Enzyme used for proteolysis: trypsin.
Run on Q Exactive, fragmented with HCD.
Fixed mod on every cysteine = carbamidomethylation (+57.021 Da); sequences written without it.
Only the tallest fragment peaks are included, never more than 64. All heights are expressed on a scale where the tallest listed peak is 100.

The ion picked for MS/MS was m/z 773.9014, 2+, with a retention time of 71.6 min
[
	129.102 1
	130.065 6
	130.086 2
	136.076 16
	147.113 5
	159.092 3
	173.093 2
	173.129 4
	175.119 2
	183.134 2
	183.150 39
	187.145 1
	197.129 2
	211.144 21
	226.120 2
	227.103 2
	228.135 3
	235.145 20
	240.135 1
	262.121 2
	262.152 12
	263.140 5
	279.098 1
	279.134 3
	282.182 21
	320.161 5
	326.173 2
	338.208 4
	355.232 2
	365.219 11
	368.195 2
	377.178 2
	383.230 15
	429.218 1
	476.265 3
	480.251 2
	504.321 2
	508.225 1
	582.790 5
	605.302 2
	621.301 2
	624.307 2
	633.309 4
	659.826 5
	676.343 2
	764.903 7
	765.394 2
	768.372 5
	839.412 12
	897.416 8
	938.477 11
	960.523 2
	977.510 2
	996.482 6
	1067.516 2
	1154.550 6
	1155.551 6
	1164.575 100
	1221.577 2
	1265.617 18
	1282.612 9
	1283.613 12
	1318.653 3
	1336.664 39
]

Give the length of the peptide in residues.
14 residues long.

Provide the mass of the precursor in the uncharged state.
M = (m/z − 1.00728) × 2 = 1545.788 Da.

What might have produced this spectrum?
PIATPEVYAEMLGR 99%

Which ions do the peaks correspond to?
136.076: imm(Y), 173.093: int AT, 175.119: y1, 183.150: a2, 211.144: b2, 227.103: int PE, 282.182: b3, 326.173: int PEV, 355.232: a4, 365.219: b4-18, 383.230: b4, 476.265: y4, 582.790: y10(2+), 605.302: y5, 624.307: y11-18(2+), 633.309: y11(2+), 659.826: y12-18(2+), 676.343: y6, 764.903: precursor-18(2+), 765.394: precursor-17(2+), 839.412: y7, 938.477: y8, 1067.516: y9, 1164.575: y10, 1265.617: y11, 1318.653: y12-18, 1336.664: y12
Apparently also in the isolation window: YVGAGTVEFIMDSR, charge 2, m/z 772.87; its peaks: 262.152: y2, 263.140: b2, 320.161: b3, 377.178: y3, 621.301: y5, 768.372: y6, 897.416: y7, 996.482: y8, 1154.550: y10, 1282.612: y12